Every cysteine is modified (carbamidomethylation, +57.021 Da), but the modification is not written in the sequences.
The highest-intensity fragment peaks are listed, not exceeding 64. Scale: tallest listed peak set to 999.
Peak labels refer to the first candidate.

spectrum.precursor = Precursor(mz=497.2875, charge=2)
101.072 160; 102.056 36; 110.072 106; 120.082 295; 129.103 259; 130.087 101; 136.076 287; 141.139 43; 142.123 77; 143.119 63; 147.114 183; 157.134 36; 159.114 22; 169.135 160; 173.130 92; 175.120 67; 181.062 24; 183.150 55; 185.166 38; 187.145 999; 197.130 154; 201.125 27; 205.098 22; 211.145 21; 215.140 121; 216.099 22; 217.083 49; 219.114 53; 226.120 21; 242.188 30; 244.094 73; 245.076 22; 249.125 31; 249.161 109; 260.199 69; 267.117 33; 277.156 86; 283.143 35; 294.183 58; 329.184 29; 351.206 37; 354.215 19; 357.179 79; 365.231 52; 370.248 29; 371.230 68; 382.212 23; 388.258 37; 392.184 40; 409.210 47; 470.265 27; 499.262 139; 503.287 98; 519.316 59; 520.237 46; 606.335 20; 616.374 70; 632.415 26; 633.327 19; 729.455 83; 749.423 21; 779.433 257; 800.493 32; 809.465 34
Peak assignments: 147.11 y1, 260.20 y2, 388.26 y3, 503.29 y4, 616.37 y5, 779.43 y6, 215.14 b2, 129.10 y1-H2O, 130.09 y1-NH3, 242.19 y2-H2O, 370.25 y3-H2O, 371.23 y3-NH3, 197.13 b2-H2O, 187.15 a2, 216.10 int DQ-CO, 244.09 int DQ, 249.16 int IY-CO, 277.16 int IY, 357.18 int LDQ, 392.18 int YLD, 470.27 int LDQL, 101.07 imm(Q), 136.08 imm(Y)
First choice: TIYLDQLK [99%]
Modifications: none
Monoisotopic mass: 992.5542 Da
Matched intensity: 61%
Bond coverage: 6 of 7
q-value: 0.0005
Taxon: Candida albicans

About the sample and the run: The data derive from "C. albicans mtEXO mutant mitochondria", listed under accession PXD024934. The biological source of the sample is Candida albicans. Sample details: material: isolated mitochondria; extract: FASP trypsin digest. Enzyme used for proteolysis: trypsin. The spectra come from LTQ Orbitrap Elite, and fragmentation was by HCD.